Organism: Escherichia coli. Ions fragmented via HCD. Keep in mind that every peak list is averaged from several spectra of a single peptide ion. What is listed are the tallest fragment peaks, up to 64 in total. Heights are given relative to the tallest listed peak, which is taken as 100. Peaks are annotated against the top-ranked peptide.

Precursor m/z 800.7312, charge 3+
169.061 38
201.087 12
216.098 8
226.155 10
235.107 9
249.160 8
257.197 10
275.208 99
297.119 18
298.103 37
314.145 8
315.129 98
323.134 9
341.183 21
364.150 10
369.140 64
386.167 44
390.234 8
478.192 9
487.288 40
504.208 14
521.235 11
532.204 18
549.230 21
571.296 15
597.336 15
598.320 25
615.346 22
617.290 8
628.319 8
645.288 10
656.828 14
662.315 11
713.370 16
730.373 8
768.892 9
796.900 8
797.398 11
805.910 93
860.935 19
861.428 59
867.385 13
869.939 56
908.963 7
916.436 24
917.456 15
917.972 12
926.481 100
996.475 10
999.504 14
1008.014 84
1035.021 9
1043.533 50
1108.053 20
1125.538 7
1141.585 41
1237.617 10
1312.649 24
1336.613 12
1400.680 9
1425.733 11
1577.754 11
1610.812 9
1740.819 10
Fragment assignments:
275.21,y2 +KK
390.23,y3 +N(deam)
487.29,y4 +P
615.35,y5 +Q
730.37,y6 +D
916.44,y8 +GE
1141.59,y10 +PK
571.30,y10^2+
628.32,y11^2+ +N
1312.65,y12 +G
656.83,y12^2+
1425.73,y13 +L
713.37,y13^2+
1610.81,y15 +GQ
805.91,y15^2+
869.94,y16^2+ +Q
926.48,y17^2+ +L
1008.01,y18^2+ +Y
1043.53,y19^2+ +A
1108.05,y20^2+ +E
315.13,b3 +ANE
386.17,b4 +A
549.23,b5 +Y
662.32,b6 +L
257.20,y2-H2O
598.32,y5-NH3
1237.62,y11-H2O
768.89,y14-NH3^2+
796.90,y15-H2O^2+
797.40,y15-NH3^2+
860.94,y16-H2O^2+
861.43,y16-NH3^2+
917.97,y17-NH3^2+
999.50,y18-NH3^2+
1035.02,y19-NH3^2+
169.06,b2-NH3
297.12,b3-H2O
298.10,b3-NH3
369.14,b4-NH3
532.20,b5-NH3
645.29,b6-NH3
521.24,a5
201.09,int EA
226.16,int PK
235.11,int AY
314.15,int QGQ
341.18,int PN(deam)K
364.15,int EAY
478.19,int NEAY
What it could be:
1. ANEAYLQGQLGNPKGEDQPN(deam)KK, very high, 99%
Chemical formula: C102H162N30O37; Monoisotopic mass: 2399.1717 Da; Share of listed intensity explained: 90%; Protein: Fructose-bisphosphate aldolase class 2 (fbaA, P0AB71); Protein positions: 306-327; Organism: Escherichia coli; Order taken from the database: A1-N2, G8-Q9, P13-K14, G15-E16